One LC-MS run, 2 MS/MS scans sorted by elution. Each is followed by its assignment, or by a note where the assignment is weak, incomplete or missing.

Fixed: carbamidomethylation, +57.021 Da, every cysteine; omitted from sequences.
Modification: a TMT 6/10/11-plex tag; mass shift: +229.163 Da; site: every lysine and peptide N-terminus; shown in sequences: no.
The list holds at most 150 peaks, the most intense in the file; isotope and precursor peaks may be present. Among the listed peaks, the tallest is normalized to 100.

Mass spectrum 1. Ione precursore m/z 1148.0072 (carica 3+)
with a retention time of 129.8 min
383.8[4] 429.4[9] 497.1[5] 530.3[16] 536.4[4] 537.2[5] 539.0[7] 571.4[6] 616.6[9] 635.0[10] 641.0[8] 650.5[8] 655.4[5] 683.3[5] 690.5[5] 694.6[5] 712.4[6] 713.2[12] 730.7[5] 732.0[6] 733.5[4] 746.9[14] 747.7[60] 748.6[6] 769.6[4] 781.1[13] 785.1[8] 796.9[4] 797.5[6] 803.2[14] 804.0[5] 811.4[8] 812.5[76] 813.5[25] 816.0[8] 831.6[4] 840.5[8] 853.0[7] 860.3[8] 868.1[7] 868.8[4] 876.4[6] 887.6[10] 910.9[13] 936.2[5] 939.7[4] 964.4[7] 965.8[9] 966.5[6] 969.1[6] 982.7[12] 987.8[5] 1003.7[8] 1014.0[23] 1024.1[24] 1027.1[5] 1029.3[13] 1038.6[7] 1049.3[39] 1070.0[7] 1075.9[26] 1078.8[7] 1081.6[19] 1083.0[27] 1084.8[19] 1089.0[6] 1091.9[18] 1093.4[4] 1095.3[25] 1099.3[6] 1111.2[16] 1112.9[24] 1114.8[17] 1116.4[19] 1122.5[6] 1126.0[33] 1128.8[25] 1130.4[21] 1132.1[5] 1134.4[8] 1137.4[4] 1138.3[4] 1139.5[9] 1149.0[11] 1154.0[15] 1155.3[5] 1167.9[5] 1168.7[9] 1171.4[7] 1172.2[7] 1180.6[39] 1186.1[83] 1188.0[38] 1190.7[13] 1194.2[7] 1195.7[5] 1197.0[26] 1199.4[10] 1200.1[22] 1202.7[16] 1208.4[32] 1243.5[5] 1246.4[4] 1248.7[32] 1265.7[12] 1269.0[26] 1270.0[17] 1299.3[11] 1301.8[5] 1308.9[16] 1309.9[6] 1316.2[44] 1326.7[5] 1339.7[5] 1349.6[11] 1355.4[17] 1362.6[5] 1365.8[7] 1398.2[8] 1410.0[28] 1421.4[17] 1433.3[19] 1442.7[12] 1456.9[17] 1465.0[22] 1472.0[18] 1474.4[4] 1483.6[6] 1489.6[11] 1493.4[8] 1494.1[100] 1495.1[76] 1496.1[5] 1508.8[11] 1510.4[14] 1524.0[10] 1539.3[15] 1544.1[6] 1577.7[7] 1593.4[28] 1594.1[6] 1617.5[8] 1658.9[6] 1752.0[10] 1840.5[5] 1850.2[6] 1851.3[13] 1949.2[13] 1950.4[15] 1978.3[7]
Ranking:
1) AGAGLGGVP(ox)GVGGLGVSAGAVVPQPGAGVKPGK, probability 0.70
2) something unlisted, probability 0.30
Interpreted peaks: 429.4 b3, 747.7 y11^2, 803.2 b18-H2O^2, 887.6 y4, 910.9 y15^2 or y26^3, 982.7 b10, 1029.3 y31^3, 1081.6 b11, 1114.8 y7, 1195.7 b13, 1269.0 y9, 1270.0 y9 isotope, 1308.9 b14, 1309.9 b14 isotope, 1316.2 y25^2, 1456.9 b30^2, 1465.0 b16, 1494.1 y11, 1495.1 y11 isotope, 1850.2 b21, 1949.2 b22, 1978.3 y17

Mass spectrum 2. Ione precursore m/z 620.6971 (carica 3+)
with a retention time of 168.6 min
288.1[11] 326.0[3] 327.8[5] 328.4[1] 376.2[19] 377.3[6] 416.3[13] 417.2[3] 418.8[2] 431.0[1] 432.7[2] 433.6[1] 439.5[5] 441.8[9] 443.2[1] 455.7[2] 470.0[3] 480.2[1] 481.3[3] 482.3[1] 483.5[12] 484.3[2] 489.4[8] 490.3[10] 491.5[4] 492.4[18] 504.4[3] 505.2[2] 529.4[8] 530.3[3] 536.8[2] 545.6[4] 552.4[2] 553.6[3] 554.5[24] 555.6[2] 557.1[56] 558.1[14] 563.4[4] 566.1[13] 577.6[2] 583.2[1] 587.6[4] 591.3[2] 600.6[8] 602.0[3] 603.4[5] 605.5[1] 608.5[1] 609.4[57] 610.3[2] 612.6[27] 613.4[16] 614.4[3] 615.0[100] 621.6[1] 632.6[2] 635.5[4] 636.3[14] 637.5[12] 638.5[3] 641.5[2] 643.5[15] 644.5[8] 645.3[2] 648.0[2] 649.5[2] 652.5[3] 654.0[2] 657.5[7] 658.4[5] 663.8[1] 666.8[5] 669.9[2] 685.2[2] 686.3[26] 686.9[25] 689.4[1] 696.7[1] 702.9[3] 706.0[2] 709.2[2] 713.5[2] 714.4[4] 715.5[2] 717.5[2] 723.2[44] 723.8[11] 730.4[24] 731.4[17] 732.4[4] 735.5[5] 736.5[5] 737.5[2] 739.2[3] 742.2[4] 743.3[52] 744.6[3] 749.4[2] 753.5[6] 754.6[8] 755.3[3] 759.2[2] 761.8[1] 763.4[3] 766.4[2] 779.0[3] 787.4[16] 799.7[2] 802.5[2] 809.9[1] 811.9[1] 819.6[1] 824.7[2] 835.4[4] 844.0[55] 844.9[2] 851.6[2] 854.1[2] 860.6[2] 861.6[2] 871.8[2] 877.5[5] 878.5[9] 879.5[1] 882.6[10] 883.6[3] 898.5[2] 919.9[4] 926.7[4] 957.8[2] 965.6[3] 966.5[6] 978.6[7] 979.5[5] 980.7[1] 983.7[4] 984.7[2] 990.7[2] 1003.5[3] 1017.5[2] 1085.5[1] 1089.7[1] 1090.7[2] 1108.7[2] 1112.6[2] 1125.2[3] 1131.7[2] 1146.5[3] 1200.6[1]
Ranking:
1) ITIPVQ(deam)TFSNLQIR, probability 0.95
Chemical formula: C82[13C]4H143N20[15N]O24; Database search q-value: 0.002; Taxon: Homo sapiens
Interpreted peaks: 288.1 y2, 416.3 y3, 417.2 y3 isotope, 441.8 b6^2, 483.5 b7-H2O^2, 492.4 b7^2, 529.4 y4 or a3, 554.5 y9^2, 557.1 b8-H2O^2 or b3, 566.1 b8^2, 609.4 b9^2, 615.0 precursor-H2O^3, 636.3 b4-H2O, 643.5 y5, 644.5 y5 isotope, 723.2 b11^2, 730.4 y6, 735.5 b5-H2O, 753.5 b5, 787.4 b12^2, 844.0 b13^2, 877.5 y7, 882.6 b6, 883.6 b6 isotope, 978.6 y8, 979.5 y8 isotope, 983.7 b7, 984.7 b7 isotope

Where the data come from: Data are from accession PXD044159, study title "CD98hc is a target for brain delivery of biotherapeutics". This one is from Homo sapiens. Protease used: trypsin. The instrument in this experiment was Orbitrap Fusion; ions were fragmented by CID. Expect fragment mass errors of up to 0.5 m/z.